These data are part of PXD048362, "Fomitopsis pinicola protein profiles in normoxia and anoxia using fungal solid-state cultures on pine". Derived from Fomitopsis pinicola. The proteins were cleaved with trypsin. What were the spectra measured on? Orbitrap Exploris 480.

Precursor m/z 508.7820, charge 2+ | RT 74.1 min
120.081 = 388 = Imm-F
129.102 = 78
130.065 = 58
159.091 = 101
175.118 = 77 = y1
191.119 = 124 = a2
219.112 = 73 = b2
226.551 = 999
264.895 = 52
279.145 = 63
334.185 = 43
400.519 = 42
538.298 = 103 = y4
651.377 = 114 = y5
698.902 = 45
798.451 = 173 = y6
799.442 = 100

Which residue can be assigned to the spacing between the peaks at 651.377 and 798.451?
The observed gap, 147.074, agrees with the residue mass of phenylalanine (F), 147.068.

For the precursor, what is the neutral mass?
In daltons, 1015.549, from (m/z − 1.00728) × 2.

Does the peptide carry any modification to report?
Modifications to report: none.

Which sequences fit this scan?
AFFISYIR, confident, 99%